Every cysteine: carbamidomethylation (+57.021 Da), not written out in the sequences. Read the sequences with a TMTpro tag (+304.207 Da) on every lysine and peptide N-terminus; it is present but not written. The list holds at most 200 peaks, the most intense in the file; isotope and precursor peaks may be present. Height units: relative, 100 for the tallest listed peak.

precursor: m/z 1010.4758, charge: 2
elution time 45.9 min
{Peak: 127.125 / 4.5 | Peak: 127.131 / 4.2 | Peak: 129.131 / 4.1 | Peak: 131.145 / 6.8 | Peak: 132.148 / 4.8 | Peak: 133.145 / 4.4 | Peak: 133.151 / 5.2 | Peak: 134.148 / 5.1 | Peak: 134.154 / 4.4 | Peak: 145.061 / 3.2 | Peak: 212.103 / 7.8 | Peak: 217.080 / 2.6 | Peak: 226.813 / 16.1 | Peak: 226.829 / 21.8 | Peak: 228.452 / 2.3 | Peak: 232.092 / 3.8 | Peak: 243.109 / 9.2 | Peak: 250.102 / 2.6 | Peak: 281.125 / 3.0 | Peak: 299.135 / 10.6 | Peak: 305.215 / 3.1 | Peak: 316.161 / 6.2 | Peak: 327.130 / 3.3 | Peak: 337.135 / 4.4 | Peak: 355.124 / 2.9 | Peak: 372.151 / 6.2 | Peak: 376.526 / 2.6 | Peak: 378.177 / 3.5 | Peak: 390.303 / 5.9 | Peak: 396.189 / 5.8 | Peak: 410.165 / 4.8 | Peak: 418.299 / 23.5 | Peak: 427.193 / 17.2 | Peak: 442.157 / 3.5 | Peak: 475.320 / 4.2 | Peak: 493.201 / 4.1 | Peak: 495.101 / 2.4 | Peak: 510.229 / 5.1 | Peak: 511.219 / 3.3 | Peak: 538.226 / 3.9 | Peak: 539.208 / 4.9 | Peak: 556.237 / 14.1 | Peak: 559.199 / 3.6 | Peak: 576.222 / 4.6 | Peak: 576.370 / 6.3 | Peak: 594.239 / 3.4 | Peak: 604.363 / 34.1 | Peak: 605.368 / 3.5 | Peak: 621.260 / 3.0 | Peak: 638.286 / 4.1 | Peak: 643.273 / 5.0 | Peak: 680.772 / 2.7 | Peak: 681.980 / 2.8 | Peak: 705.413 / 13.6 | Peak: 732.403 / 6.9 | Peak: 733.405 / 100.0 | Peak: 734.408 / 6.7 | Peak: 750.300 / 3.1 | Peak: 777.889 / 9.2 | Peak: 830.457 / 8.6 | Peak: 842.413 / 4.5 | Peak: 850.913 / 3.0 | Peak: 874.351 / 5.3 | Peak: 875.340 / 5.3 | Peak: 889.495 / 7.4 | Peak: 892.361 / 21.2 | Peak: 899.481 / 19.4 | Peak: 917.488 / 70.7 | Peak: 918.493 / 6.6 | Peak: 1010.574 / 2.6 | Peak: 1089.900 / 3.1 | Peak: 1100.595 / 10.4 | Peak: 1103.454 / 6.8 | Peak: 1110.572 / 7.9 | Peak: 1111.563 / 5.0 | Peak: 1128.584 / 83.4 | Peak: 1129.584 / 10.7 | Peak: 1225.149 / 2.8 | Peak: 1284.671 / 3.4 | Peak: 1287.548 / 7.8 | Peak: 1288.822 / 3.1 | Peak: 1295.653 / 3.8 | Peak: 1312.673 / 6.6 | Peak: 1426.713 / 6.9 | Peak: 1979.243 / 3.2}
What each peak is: [(127.125, "tag reporter"), (127.131, "tag reporter"), (129.131, "tag reporter"), (131.145, "tag reporter"), (132.148, "tag reporter"), (133.145, "tag reporter"), (133.151, "tag reporter"), (134.148, "tag reporter"), (134.154, "tag reporter"), (145.061, "y2-H2O"), (212.103, "int PN"), (217.080, "int ES"), (232.092, "y3-H2O"), (243.109, "int NQ"), (250.102, "y3"), (281.125, "int SPN-H2O"), (299.135, "int SPN"), (305.215, "tag ion"), (337.135, "y4"), (372.151, "int NQE"), (390.303, "a1"), (396.189, "int PSPN"), (418.299, "b1"), (427.193, "int PSNQ"), (475.320, "b2"), (510.229, "int PNPSN"), (556.237, "int PSNQE"), (576.222, "y6-H2O"), (576.370, "a3"), (594.239, "y6"), (604.363, "b3"), (605.368, "b3 M+1"), (638.286, "int PNPSNQ"), (643.273, "int PSNQES"), (705.413, "a4"), (733.405, "b4"), (734.408, "b4 M+1"), (830.457, "b5"), (874.351, "y9-H2O"), (875.340, "y9-NH3"), (889.495, "a6"), (892.361, "y9"), (899.481, "b6-H2O"), (917.488, "b6"), (918.493, "b6 M+1"), (1100.595, "a8"), (1103.454, "y11"), (1110.572, "b8-H2O"), (1128.584, "b8"), (1129.584, "b8 M+1"), (1284.671, "a10"), (1287.548, "y13"), (1295.653, "b10-NH3"), (1312.673, "b10"), (1426.713, "b11")]
Best hit: LGEEPSPNPSNQESSGS
Reliability: high, 99%
Modified residues: only the fixed ones | Molecular formula: C76[13C]7H131N21[15N]2O35 | Share of listed intensity explained: 82% | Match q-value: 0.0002 | Source protein: Putative sporulation protein R (Bd0231, Q6MR68) | Position in protein: 493-509 | Taxon: Bdellovibrio bacteriovorus | Observed mass: 2018.937 Da | Residues the ladder does not order: P7-N8, P9-S10, Q12-E13, S15-S17

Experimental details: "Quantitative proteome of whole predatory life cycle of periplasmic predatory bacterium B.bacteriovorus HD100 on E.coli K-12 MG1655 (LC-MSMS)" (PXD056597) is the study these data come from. Taxonomy: Bdellovibrio bacteriovorus HD100. The digesting enzyme was trypsin. The instrument was Orbitrap Fusion Lumos.